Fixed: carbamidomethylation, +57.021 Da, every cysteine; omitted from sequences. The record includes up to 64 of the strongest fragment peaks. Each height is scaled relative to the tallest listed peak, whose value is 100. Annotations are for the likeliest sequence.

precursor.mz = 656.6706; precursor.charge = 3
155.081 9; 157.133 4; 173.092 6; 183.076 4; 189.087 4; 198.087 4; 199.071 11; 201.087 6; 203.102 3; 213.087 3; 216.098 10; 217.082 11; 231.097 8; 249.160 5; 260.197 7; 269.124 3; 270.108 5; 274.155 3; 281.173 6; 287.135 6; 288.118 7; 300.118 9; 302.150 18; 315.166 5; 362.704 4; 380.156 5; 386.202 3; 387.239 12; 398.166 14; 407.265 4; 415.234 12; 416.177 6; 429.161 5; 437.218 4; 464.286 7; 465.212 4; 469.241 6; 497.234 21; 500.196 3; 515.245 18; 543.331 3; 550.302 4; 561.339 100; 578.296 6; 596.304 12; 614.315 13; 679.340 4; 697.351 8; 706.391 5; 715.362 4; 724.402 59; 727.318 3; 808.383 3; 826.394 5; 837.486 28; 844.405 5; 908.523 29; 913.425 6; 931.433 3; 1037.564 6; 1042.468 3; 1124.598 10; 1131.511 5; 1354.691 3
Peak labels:
mz,ion
260.197,y2 +IK
407.265,y3 +F
464.286,y4 +G
561.339,y5 +P
281.173,y5 2+
724.402,y6 +Y
362.704,y6 2+
837.486,y7 +L
908.523,y8 +A
1037.564,y9 +E
1124.598,y10 +S
1354.691,y12 +TE
201.087,b2 +EA
288.118,b3 +S
416.177,b4 +Q
515.245,b5 +V
614.315,b6 +V
715.362,b7 +T
844.405,b8 +E
931.433,b9 +S
1131.511,b11 +EA
183.076,b2-H2O
270.108,b3-H2O
398.166,b4-H2O
497.234,b5-H2O
596.304,b6-H2O
697.351,b7-H2O
826.394,b8-H2O
913.425,b9-H2O
1042.468,b10-H2O
173.092,a2
155.081,internal PG
189.087,internal ES-CO
198.087,internal SQ-H2O
199.071,internal ES-H2O
203.102,internal TE-CO
213.087,internal TE-H2O
216.098,internal SQ
217.082,internal ES
231.097,internal TE
269.124,internal ASQ-H2O
287.135,internal ASQ
302.150,internal PGF
315.166,internal SQV
386.202,internal ASQV
415.234,internal PGFI
465.212,internal YPGF
Possible sequences:
  EASQVVTESEALYPGFIK - very high, 99%
PTMs: none
Molecular formula: C89H138N20O30
Calculated monoisotopic mass: 1966.9888 Da
Matched intensity: 86%
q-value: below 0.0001
Neutral mass: 1966.990 Da
Stretches of unproven order: E1-A2, I17-K18

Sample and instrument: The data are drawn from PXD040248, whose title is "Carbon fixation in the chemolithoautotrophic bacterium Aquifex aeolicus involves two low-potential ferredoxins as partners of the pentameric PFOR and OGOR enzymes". Taxonomy: Aquifex aeolicus. Recorded for this sample: strain: VF5; material: cells; medium: SME mineral medium with thiosulfate under H2/CO2; time: late exponential phase; extract: total protein extract (5% SDS), S-Trap digestion. Proteins were subjected to digestion with trypsin. The fragmentation method was HCD, and the measurements were made on Q Exactive.